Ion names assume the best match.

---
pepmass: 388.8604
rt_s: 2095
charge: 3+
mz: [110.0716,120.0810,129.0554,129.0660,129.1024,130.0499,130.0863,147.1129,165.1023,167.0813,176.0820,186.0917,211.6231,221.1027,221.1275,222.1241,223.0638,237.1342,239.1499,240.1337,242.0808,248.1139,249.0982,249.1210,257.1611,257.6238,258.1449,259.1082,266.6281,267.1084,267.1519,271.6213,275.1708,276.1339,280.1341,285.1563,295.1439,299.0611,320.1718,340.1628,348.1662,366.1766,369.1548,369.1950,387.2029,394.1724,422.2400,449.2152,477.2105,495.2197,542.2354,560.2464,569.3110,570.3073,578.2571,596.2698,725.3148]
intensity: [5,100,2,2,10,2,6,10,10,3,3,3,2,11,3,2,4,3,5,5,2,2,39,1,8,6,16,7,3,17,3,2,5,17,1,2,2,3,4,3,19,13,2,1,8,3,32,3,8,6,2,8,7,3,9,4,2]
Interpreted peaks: 110.0716 = Imm-H, 120.0810 = Imm-F, 129.1024 = y1-18, 130.0863 = y1-17, 147.1129 = y1, 211.6231 = y3(2+), 221.1275 = int TF-28, 237.1342 = int HV, 248.1139 = b4(2+), 249.0982 = b2-18, 249.1210 = int TF, 257.1611 = y2-18, 258.1449 = y2-17, 267.1084 = b2, 275.1708 = y2, 276.1339 = int FQ, 285.1563 = y4(2+), 295.1439 = int FF, 348.1662 = b3-18, 366.1766 = b3, 422.2400 = y3, 477.2105 = b4-18, 495.2197 = b4, 569.3110 = y4, 578.2571 = b5-18, 596.2698 = b5
Potential peptides:
  Q[Deamidated]HVETFFQK, 0.99
Error: -1.5 ppm | Intensity explained: 75% | Bond coverage: 7 of 8 | Observed mass: 1163.559 Da

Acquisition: The sample was sourced from Homo sapiens. The peptides come from proteins digested with trypsin. Fragmentation was done with HCD.